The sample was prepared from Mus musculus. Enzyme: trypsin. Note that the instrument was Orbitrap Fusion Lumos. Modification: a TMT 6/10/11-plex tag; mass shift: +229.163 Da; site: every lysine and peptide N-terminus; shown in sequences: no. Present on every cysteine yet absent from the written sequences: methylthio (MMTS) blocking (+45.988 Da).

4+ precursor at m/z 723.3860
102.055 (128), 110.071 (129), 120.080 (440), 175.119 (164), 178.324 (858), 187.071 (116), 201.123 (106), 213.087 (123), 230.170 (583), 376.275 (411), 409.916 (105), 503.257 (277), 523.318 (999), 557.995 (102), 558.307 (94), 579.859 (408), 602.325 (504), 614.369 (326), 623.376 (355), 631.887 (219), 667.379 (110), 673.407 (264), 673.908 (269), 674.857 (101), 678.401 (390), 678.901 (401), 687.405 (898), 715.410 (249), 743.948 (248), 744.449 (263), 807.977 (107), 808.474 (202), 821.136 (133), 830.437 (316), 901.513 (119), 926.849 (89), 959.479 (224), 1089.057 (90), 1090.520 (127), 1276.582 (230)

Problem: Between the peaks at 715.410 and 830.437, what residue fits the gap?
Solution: A residue mass of 115.027, that of aspartate (D), matches the observed gap of 115.027.

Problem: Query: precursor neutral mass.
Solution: 2889.515 Da, calculated as (m/z − 1.00728) × 4.

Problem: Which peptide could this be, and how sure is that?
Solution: {"KLETDISQIQGEMEDIVQEAR": "99%"}

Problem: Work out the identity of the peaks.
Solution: 523.318 (b5++), 687.405 (b8++), 230.170 (cleaved tag), 602.325 (y5), 579.859 (b6++), 678.901 (b8-H2O++ M+1), 678.401 (b8-H2O++), 623.376 (b7++), 614.369 (b7-H2O++), 830.437 (y7), 503.257 (y4), 744.449 (b9++ M+1), 715.410 (y6), 743.948 (b9++), 1276.582 (y11), 959.479 (y8), 808.474 (b10++ M+1), 175.119 (y1), 102.055 (imm(E)), 1090.520 (y9), 187.071 (internal GE), 807.977 (b10++), 201.123 (internal IS)

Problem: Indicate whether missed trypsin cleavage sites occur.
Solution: Count: 1. Location: after K1.

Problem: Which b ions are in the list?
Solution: b5, b6, b7, b8, b9 and b10.

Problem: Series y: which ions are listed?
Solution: y1, y4, y5, y6, y7, y8, y9 and y11.

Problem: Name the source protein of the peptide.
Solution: Myosin-2 (Myh2, G3UW82), residues 1736 to 1756 (other genes whose proteins hold it: 2).